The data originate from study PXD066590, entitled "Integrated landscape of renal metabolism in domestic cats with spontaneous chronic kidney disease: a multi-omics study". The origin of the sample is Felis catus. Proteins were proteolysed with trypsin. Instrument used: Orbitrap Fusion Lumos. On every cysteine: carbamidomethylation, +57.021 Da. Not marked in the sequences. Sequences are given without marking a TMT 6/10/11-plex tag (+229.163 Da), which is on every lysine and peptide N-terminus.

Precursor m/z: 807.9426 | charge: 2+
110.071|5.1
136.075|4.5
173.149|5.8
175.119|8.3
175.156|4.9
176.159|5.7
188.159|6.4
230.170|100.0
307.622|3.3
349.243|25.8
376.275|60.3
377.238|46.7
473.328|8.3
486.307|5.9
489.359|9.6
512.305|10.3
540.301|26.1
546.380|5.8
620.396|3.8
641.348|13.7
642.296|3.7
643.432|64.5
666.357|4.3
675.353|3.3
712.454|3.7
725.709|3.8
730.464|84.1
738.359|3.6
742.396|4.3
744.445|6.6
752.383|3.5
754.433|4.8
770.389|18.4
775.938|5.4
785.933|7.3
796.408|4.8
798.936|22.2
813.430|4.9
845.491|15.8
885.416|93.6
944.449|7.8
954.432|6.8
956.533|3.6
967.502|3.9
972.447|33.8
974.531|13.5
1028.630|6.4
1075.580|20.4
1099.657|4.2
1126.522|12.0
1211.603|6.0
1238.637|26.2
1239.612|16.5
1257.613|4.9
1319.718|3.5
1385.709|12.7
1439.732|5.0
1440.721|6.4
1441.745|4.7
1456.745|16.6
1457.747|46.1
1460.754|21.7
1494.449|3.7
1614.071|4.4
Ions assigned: 376.275 y1; 489.359 y2; 546.380 y3; 643.432 y4; 730.464 y5; 845.491 y6; 974.531 y7; 1075.580 y8; 1238.637 y9; 377.238 b1; 540.301 b2; 641.348 b3; 770.389 b4; 885.416 b5; 972.447 b6; 1126.522 b8; 1239.612 b9; 712.454 y5-H2O; 752.383 b4-H2O; 954.432 b6-H2O; 349.243 a1; 512.305 a2; 742.396 a4; 944.449 a6; 1211.603 a9; 798.936 prec-H2O(2+); 136.075 immonium Y; 230.170 cleaved tag
Leading candidate: FYTEDSPGLK
ID confidence: 99%
Elemental formula: C69[13C]8H117N13[15N]2O22
Theoretical neutral mass: 1613.8707 Da
Mass error: -0.0 ppm
Matched intensity: 75%
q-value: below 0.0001
Protein match: Protein transport protein Sec61 subunit beta (SEC61B, A0ABI7X578)
Residues: 103-112
Neutral mass: 1613.871 Da